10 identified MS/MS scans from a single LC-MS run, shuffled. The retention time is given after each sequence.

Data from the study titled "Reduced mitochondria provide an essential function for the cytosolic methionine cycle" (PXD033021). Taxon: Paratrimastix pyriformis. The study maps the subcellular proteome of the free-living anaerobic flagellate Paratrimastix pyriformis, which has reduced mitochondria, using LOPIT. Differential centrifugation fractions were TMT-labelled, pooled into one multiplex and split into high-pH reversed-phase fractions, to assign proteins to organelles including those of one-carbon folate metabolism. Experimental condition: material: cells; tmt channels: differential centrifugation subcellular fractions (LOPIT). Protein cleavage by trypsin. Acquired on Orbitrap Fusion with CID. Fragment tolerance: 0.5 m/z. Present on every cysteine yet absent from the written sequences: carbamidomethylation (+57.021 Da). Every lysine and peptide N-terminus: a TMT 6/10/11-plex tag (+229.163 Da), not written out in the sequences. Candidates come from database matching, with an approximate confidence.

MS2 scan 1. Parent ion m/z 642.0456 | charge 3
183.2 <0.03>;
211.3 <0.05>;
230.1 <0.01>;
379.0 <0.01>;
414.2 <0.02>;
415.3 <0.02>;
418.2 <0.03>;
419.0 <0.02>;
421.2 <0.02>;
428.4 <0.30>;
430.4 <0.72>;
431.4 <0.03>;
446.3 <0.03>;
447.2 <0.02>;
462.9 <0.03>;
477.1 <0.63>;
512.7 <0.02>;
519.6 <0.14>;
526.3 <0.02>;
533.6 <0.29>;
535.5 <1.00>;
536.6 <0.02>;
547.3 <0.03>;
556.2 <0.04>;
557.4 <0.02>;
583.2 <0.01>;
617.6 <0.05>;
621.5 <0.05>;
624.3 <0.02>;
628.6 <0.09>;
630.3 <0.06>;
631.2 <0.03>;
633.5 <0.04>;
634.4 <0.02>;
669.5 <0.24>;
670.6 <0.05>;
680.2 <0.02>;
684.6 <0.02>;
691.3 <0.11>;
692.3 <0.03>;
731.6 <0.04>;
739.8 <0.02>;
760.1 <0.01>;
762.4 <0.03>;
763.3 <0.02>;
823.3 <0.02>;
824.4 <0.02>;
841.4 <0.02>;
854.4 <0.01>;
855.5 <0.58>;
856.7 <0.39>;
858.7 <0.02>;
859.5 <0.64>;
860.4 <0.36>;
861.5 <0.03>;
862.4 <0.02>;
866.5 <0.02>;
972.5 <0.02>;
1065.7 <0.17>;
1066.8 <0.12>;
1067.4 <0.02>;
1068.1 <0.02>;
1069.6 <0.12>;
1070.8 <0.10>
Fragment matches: 414.2 -> a2, 428.4 -> b6 2+ or y4-H2O, 430.4 -> y9 2+, 446.3 -> y4, 477.1 -> b7 2+, 526.3 -> y11-H2O 2+, 533.6 -> b8 2+, 535.5 -> y11 2+, 547.3 -> y5, 556.2 -> b4, 617.6 -> b10 2+, 628.6 -> y12 2+, 669.5 -> b5, 670.6 -> b5 iso1, 691.3 -> y7, 692.3 -> y7 iso1, 762.4 -> y8, 763.3 -> y8 iso1, 855.5 -> b6, 859.5 -> y9, 860.4 -> y9 iso1, 1065.7 -> b8, 1066.8 -> b8 iso1, 1069.6 -> y11, 1070.8 -> y11 iso1
ID: VLGGLWPLPAGSTGTIR 99%
tR = 143.7 min

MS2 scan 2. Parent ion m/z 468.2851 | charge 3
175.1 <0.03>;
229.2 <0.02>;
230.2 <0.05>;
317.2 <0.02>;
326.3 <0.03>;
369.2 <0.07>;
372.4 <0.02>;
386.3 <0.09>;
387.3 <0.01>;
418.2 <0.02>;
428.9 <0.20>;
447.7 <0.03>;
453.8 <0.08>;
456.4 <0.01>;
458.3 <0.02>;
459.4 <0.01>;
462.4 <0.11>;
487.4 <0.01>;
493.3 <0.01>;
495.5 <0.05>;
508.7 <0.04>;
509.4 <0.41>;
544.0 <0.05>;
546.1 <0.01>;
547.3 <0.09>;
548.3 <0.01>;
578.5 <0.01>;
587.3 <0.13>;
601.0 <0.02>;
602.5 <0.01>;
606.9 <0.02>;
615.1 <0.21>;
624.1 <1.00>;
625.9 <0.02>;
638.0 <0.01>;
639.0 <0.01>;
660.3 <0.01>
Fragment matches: 175.1 -> y1, 369.2 -> y4-NH3, 386.3 -> y4, 387.3 -> y4 iso1, 428.9 -> y6 2+, 462.4 -> precursor-H2O 3+, 509.4 -> b5 2+, 544.0 -> y8 2+, 547.3 -> b3, 548.3 -> b3 iso1, 615.1 -> b8 2+
ID: STEIKPGGR 99%
tR = 45.1 min

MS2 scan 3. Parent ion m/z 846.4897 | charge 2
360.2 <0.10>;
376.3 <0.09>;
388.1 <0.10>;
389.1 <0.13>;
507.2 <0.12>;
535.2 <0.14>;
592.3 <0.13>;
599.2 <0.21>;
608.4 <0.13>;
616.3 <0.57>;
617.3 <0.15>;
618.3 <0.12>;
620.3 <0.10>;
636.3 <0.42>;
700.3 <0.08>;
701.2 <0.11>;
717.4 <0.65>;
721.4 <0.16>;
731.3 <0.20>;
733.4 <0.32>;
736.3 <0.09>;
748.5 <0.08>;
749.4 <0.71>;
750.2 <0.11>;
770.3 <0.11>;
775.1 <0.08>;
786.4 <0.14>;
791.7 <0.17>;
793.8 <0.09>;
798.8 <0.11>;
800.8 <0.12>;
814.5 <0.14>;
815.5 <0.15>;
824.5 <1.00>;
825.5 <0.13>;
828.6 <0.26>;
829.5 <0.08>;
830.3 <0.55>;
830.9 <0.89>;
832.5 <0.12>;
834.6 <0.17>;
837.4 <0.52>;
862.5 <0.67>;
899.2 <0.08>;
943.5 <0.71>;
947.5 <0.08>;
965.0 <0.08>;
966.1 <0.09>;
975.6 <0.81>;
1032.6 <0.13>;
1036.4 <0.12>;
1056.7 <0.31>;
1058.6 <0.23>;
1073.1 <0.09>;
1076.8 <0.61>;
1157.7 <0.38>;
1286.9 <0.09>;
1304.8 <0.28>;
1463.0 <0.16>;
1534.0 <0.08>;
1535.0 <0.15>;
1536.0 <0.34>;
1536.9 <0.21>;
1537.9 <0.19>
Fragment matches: 360.2 -> a2, 388.1 -> b2 or y3-H2O, 389.1 -> y3-NH3, 507.2 -> a3, 535.2 -> b3, 599.2 -> y5-NH3, 608.4 -> a4, 616.3 -> y5, 617.3 -> y5 iso1, 636.3 -> b4, 700.3 -> y6-NH3, 717.4 -> y6, 721.4 -> a5, 731.3 -> b5-H2O, 749.4 -> b5, 750.2 -> b5 iso1, 830.3 -> y7, 837.4 -> precursor-H2O 2+, 862.5 -> b6, 943.5 -> y8, 975.6 -> b7, 1056.7 -> y9, 1058.6 -> b8-H2O, 1076.8 -> b8, 1157.7 -> y10, 1286.9 -> b10, 1304.8 -> y11
ID: GTFTLLITPLCAR 99%
tR = 141.3 min

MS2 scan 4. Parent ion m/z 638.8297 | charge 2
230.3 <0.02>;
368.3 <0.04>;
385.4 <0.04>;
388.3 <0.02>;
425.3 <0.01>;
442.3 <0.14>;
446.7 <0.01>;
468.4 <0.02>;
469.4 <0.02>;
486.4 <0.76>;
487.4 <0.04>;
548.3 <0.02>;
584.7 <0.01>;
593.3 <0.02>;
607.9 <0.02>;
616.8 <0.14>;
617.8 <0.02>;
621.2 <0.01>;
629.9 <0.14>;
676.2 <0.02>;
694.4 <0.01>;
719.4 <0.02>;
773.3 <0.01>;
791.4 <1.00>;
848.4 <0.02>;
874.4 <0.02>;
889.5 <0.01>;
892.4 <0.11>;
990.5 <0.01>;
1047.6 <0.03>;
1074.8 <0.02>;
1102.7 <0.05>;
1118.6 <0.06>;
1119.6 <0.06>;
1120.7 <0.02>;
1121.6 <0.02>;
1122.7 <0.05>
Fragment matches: 368.3 -> y3-NH3, 385.4 -> y3, 388.3 -> b2, 468.4 -> y4-H2O, 486.4 -> y4, 487.4 -> y4 iso1, 548.3 -> b3, 629.9 -> precursor-H2O 2+, 676.2 -> b4, 791.4 -> b5, 892.4 -> b6, 1102.7 -> b8
ID: GTCQDTPLR 99%
tR = 47.1 min

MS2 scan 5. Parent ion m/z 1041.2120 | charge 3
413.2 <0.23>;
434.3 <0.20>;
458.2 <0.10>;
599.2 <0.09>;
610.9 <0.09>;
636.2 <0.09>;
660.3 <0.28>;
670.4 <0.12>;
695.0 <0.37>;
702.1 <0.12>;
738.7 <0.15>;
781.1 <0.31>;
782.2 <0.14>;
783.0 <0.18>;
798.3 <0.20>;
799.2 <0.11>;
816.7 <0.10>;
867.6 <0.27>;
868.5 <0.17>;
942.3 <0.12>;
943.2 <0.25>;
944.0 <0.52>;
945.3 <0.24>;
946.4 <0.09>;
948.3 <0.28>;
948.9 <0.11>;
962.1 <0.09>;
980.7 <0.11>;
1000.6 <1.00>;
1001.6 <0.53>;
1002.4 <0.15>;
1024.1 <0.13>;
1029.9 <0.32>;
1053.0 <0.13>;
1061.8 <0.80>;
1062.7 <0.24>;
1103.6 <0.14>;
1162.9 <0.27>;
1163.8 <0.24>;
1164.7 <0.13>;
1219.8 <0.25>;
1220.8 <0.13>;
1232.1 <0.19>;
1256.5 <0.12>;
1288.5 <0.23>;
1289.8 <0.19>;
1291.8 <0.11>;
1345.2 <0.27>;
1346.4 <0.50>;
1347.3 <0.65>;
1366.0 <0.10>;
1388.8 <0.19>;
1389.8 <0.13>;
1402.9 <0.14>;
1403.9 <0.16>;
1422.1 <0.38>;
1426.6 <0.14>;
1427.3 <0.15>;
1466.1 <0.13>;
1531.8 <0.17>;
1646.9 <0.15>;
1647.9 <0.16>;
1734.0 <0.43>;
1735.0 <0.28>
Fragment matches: 434.3 -> y4, 599.2 -> b4, 660.3 -> y6, 670.4 -> b5, 695.0 -> y13 2+, 738.7 -> y14 2+, 798.3 -> b7, 799.2 -> b7 iso1, 816.7 -> y8, 867.6 -> b15 2+, 1000.6 -> y10, 1001.6 -> y10 iso1, 1061.8 -> b18 2+, 1103.6 -> b10, 1162.9 -> y21 2+, 1232.1 -> b22 2+, 1288.5 -> b23 2+, 1291.8 -> y12, 1345.2 -> b24 2+, 1388.8 -> y13, 1389.8 -> y13 iso1, 1402.9 -> b12, 1531.8 -> b13, 1646.9 -> b14, 1647.9 -> b14 iso1, 1734.0 -> b15, 1735.0 -> b15 iso1
ID: VGNVAGAFGTWLEDSPQYPSGVLLGTTR 99%
tR = 164.4 min

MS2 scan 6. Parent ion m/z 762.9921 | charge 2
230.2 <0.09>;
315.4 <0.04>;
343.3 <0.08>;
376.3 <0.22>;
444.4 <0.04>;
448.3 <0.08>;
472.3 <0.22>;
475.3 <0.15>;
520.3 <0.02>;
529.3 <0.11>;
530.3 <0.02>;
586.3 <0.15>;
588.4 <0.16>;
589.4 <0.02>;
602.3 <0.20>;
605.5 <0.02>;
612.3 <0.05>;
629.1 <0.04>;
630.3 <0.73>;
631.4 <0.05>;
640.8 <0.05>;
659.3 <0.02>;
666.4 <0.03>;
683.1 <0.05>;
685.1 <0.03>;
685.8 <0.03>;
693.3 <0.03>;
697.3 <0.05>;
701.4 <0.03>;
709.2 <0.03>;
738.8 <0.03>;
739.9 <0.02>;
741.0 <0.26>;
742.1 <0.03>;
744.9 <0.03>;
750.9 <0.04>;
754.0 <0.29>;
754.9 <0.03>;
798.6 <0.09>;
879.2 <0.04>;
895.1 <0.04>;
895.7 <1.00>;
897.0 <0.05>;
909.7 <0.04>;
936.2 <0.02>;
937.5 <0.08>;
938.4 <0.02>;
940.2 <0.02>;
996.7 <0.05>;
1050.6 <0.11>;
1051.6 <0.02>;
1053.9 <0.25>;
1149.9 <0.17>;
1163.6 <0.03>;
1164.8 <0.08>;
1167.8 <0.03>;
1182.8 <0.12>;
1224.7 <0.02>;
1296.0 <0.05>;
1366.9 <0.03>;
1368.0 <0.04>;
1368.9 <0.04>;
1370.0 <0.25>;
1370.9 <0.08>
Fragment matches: 315.4 -> a1, 343.3 -> b1, 376.3 -> y1, 444.4 -> a2, 448.3 -> y6 2+, 472.3 -> b2, 475.3 -> y2, 529.3 -> b3, 530.3 -> b3 iso1, 588.4 -> y3, 589.4 -> y3 iso1, 602.3 -> a4, 612.3 -> b4-H2O, 630.3 -> b4, 631.4 -> b4 iso1, 701.4 -> y4, 754.0 -> precursor-H2O 2+, 798.6 -> y5, 895.7 -> y6, 937.5 -> b7, 938.4 -> b7 iso1, 996.7 -> y7, 1050.6 -> b8, 1051.6 -> b8 iso1, 1053.9 -> y8, 1149.9 -> b9, 1164.8 -> y9-H2O, 1182.8 -> y9
ID: LEGTPPILVK 99%
tR = 114.7 min

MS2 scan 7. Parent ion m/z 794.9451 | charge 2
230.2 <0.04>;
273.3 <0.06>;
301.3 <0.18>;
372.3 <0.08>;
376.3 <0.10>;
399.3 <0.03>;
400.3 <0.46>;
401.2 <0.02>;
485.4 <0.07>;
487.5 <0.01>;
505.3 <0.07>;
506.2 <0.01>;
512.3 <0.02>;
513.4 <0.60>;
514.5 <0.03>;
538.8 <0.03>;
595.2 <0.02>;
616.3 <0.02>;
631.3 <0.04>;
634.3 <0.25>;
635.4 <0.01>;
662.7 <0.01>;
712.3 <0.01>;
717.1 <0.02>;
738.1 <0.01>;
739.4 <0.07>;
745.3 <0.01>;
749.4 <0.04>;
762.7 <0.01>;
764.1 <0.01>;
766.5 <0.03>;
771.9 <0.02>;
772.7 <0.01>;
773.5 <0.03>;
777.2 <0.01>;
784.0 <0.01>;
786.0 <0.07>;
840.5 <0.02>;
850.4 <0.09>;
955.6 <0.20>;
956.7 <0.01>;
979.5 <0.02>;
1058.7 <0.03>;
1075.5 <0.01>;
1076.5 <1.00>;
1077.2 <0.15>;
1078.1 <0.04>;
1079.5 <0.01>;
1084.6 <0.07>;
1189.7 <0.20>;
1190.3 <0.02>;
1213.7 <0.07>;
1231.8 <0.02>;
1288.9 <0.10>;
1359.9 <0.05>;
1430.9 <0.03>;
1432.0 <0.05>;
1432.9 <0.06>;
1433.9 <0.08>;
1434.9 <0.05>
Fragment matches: 273.3 -> a1, 301.3 -> b1, 372.3 -> a2, 376.3 -> y1, 400.3 -> b2, 401.2 -> b2 iso1, 485.4 -> a3, 505.3 -> y2, 506.2 -> y2 iso1, 513.4 -> b3, 514.5 -> b3 iso1, 538.8 -> y7 2+, 595.2 -> y8 2+, 616.3 -> y3-H2O, 634.3 -> y3, 635.4 -> y3 iso1, 739.4 -> b5, 749.4 -> y4, 786.0 -> precursor-H2O 2+, 840.5 -> b6, 850.4 -> y5, 955.6 -> b7, 956.7 -> b7 iso1, 979.5 -> y6, 1058.7 -> y7-H2O, 1076.5 -> y7, 1084.6 -> b8, 1189.7 -> y8, 1213.7 -> b9, 1288.9 -> y9
ID: AVIPETDEEK 99%
tR = 80.1 min

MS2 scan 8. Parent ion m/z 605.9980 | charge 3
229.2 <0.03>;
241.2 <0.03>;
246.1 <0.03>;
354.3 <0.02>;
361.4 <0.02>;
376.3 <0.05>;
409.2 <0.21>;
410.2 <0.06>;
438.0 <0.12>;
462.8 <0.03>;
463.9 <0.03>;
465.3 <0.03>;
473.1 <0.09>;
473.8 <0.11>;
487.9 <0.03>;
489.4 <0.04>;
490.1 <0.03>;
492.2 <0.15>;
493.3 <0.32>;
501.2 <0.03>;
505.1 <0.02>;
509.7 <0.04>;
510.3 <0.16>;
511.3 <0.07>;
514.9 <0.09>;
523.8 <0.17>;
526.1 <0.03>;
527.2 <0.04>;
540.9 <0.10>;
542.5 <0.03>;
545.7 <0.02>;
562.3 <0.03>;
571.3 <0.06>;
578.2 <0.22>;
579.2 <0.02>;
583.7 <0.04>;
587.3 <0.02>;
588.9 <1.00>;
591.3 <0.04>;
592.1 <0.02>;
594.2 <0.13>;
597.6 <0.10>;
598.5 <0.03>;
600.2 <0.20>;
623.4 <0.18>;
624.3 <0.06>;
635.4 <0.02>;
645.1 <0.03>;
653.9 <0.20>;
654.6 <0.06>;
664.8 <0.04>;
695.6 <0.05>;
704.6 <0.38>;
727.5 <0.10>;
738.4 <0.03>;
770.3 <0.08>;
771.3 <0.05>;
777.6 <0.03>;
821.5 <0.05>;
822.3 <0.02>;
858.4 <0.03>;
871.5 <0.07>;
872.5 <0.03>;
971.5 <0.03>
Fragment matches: 246.1 -> y2, 409.2 -> y3, 410.2 -> y3 iso1, 438.0 -> b6 2+, 473.8 -> b7 2+, 492.2 -> y4-H2O, 493.3 -> y4-NH3, 510.3 -> y4, 514.9 -> b8-H2O 2+, 523.8 -> b8 2+, 597.6 -> b9 2+, 600.2 -> precursor-H2O 3+, 623.4 -> y5, 624.3 -> y5 iso1, 653.9 -> b10 2+, 704.6 -> b11 2+, 727.5 -> b5, 821.5 -> b13 2+, 871.5 -> y7, 872.5 -> y7 iso1
ID: SLPAEFATFLTYAR 99%
tR = 154.6 min

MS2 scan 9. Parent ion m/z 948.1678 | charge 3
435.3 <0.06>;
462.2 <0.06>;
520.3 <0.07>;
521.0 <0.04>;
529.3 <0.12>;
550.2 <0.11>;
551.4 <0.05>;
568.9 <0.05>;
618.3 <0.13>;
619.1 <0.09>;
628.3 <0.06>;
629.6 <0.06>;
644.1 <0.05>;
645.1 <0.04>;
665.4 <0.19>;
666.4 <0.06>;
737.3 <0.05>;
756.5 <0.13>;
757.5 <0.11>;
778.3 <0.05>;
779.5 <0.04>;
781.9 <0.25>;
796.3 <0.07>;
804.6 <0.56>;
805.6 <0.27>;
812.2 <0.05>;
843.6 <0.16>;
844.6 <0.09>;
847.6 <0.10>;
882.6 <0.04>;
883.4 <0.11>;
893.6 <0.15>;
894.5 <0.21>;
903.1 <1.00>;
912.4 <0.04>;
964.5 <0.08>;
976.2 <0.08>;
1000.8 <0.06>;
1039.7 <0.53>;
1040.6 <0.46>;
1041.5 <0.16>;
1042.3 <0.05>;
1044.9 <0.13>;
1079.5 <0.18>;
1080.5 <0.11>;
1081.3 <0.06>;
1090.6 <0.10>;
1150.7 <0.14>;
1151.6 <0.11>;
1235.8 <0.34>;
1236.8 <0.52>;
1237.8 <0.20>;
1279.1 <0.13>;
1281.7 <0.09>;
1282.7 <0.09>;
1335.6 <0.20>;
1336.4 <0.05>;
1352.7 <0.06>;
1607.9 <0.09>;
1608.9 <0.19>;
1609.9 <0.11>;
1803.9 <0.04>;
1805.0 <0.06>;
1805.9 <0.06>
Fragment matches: 435.3 -> y3, 529.3 -> b3, 550.2 -> y4, 551.4 -> y4 iso1, 568.9 -> b9 2+, 665.4 -> y5, 666.4 -> y5 iso1, 781.9 -> b14 2+, 804.6 -> y15 2+, 843.6 -> b6, 844.6 -> b6 iso1, 882.6 -> b16 2+, 893.6 -> y7, 964.5 -> y8, 1000.8 -> y19 2+, 1039.7 -> b8, 1079.5 -> y9, 1080.5 -> y9 iso1, 1150.7 -> y10, 1151.6 -> y10 iso1, 1235.8 -> b10, 1281.7 -> y11, 1335.6 -> y12-NH3, 1336.4 -> y12-NH3 iso1, 1352.7 -> y12, 1803.9 -> y17, 1805.0 -> y17 iso1
ID: VSIVQSPVPVPSAAMADADLDDFLR 99%
tR = 166.7 min

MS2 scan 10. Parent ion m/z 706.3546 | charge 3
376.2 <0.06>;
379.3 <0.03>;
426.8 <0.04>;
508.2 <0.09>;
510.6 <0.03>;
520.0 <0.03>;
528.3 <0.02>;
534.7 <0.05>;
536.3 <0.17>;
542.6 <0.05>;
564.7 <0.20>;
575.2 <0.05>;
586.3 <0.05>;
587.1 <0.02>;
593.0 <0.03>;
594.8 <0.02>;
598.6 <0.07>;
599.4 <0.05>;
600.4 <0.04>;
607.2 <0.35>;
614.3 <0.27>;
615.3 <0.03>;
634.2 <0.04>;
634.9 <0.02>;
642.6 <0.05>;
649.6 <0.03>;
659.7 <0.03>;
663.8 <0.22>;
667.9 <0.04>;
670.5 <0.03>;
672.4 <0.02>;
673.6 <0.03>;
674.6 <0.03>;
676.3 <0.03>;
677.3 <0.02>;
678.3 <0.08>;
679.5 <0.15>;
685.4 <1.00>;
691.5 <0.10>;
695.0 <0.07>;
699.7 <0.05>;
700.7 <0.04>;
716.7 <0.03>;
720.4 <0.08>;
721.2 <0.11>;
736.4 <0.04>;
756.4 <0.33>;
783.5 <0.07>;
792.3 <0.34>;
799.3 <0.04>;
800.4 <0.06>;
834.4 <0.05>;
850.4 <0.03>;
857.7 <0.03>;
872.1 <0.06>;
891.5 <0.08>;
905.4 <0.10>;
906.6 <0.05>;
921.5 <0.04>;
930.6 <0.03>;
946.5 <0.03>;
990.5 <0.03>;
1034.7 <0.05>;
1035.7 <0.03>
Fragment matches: 379.3 -> y3, 607.2 -> b8 2+, 685.4 -> b4, 720.4 -> y6, 799.3 -> b5, 834.4 -> y7, 905.4 -> y8, 906.6 -> y8 iso1, 946.5 -> b6
ID: QLVDNM[+15.9949]HEANPMLGFR 98%
tR = 97.4 min